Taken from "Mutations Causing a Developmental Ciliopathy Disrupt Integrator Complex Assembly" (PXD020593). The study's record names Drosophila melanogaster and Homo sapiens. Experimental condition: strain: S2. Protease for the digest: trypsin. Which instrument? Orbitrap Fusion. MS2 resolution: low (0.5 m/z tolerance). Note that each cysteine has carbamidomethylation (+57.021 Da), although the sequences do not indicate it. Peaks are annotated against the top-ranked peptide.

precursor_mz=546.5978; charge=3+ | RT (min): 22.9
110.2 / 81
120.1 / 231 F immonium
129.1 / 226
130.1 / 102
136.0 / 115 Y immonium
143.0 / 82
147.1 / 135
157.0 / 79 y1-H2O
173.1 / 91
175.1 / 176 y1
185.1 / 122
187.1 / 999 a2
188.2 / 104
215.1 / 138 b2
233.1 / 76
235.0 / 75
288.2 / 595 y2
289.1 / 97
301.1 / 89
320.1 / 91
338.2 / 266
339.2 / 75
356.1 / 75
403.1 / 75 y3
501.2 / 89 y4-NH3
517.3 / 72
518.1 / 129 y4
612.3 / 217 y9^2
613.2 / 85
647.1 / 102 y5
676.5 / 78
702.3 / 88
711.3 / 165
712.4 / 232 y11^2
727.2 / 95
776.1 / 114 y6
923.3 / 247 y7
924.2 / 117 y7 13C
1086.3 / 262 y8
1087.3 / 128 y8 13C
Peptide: TLSLHYFEEDDIR
Match confidence: 0.99
Molecular formula: C73H108N18O25; Monoisotopic mass: 1636.7733 Da; Precursor error: -1.1 ppm; Bond coverage: 10 of 12; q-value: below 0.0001; Organism: Drosophila melanogaster; Precursor neutral mass: 1636.772 Da; Order not shown by the fragments: T1-L2, S3-L4